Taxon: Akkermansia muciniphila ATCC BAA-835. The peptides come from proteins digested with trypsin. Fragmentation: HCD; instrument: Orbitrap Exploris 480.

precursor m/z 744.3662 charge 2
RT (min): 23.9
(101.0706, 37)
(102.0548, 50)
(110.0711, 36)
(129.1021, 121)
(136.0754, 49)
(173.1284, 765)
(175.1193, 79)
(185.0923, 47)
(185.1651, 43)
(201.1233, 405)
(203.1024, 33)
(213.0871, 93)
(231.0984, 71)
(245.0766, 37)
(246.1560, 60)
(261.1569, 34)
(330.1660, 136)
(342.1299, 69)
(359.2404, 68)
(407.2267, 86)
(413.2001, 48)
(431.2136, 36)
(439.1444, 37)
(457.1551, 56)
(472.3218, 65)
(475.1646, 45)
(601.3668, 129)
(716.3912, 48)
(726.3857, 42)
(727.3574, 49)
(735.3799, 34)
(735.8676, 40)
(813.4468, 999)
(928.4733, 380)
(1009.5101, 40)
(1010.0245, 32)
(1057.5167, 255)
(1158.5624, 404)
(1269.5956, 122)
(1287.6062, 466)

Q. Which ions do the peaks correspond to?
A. 102.0548 -> imm. E, 173.1284 -> a2, 175.1193 -> y1, 185.0923 -> internal DP-CO, 201.1233 -> b2, 203.1024 -> internal ET-CO, 213.0871 -> internal DP, 231.0984 -> internal ET, 245.0766 -> internal ED, 246.1560 -> y2, 330.1660 -> b3, 342.1299 -> internal EDP, 359.2404 -> y3, 407.2267 -> y7²⁺, 413.2001 -> b4-H2O, 431.2136 -> b4, 457.1551 -> internal EDPD, 472.3218 -> y4, 475.1646 -> internal ETED, 601.3668 -> y5, 716.3912 -> y6, 813.4468 -> y7, 928.4733 -> y8, 1057.5167 -> y9, 1158.5624 -> y10, 1269.5956 -> y11-H2O, 1287.6062 -> y11

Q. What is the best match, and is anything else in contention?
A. TVETEDPDEIIAR 0.99

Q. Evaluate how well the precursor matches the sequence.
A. Against the calculated m/z of 744.3648, the error is +1.8 ppm.